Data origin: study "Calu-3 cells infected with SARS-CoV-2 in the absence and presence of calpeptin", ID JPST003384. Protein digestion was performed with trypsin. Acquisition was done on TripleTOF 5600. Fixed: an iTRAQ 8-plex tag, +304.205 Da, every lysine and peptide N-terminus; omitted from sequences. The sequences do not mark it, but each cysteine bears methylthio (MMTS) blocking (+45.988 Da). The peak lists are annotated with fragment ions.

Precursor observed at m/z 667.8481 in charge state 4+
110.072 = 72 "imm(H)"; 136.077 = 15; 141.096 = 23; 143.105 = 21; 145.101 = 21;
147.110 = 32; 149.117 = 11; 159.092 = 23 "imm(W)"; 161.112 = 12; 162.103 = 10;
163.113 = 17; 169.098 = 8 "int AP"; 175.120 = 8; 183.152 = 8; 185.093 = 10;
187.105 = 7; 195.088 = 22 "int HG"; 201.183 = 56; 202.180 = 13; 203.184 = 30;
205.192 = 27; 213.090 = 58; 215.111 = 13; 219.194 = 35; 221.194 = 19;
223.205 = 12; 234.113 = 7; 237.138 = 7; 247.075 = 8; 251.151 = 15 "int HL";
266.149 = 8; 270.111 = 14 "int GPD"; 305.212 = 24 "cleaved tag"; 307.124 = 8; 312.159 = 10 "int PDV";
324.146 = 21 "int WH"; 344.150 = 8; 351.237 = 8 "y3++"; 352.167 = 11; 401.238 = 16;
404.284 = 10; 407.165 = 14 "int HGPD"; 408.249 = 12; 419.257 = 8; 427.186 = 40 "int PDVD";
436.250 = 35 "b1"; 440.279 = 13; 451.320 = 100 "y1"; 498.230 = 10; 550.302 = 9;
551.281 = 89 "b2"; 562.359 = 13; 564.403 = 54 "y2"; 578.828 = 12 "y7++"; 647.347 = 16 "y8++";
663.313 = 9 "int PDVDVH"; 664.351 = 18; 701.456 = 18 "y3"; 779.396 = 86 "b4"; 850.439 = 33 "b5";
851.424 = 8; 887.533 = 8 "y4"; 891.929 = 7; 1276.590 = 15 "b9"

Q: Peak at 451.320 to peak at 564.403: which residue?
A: The residue matching the gap of 113.083 is leucine or isoleucine (L/I), residue mass 113.084.

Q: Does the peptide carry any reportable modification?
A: Nope.

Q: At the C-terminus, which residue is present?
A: Lysine, written K.

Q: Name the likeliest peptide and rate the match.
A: MDIDAPDVDVHGPDWHLK 99%

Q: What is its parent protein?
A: Neuroblast differentiation-associated protein AHNAK (AHNAK, Q09666), residues 2030 to 2047.

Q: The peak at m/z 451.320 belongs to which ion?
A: m/z 451.320 is due to y1, that is, the last residue (K), charge 1+.

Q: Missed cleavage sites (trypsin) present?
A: The peptide contains none.

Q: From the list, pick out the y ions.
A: y1, y2, y3, y4, y7 and y8.